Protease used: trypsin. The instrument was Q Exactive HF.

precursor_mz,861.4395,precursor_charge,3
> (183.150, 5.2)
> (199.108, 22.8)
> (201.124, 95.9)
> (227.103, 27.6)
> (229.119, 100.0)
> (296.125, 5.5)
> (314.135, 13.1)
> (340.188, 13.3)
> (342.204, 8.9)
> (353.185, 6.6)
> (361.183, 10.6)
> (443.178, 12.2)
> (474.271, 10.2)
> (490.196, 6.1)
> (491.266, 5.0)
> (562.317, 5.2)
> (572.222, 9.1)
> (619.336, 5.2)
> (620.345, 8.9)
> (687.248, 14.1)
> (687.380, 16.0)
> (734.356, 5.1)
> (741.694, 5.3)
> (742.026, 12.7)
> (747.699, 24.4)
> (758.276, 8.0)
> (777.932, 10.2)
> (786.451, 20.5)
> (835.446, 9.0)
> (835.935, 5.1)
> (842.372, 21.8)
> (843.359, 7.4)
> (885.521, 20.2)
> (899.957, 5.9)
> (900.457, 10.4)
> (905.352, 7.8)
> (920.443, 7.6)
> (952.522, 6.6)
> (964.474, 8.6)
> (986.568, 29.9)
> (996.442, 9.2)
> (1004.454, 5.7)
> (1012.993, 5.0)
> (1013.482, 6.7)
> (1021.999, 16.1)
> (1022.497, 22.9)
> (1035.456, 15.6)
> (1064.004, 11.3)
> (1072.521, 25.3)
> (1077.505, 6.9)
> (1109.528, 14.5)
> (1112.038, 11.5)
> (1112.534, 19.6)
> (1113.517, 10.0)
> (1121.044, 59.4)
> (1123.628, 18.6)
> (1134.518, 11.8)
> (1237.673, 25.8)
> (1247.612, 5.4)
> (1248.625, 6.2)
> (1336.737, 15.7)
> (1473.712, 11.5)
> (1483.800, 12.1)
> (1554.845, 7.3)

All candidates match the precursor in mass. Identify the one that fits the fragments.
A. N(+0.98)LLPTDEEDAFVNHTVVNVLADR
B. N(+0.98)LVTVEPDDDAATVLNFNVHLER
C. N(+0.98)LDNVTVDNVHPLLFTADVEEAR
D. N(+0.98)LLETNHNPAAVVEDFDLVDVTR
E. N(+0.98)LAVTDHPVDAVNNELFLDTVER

Option A: N(+0.98)LLPTDEEDAFVNHTVVNVLADR. Match counts for b and y ions: 22 for A, 2 for B, 1 for C, 3 for D and 1 for E.

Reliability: probable
Identified fragments: 199.11 (internal PT), 201.12 (a2), 229.12 (b2), 296.13 (internal PTD-H2O), 314.14 (internal PTD), 342.20 (b3), 361.18 (y3), 443.18 (internal PTDE), 474.27 (y4), 562.32 (y10++), 572.22 (internal PTDEE), 619.34 (y11++), 687.25 (internal PTDEED), 687.38 (y6), 747.70 (y20+++), 777.93 (y14++), 786.45 (y7), 835.45 (y15++), 885.52 (y8), 899.96 (y16++), 900.46 (y16++ M+1), 964.47 (y17++), 986.57 (y9), 1012.99 (y18-H2O++), 1013.48 (y18-NH3++), 1022.00 (y18++), 1022.50 (y18++ M+1), 1064.00 (y19-NH3++), 1072.52 (y19++), 1112.04 (y20-H2O++), 1112.53 (y20-NH3++), 1121.04 (y20++), 1123.63 (y10), 1237.67 (y11), 1336.74 (y12), 1483.80 (y13), 1554.85 (y14)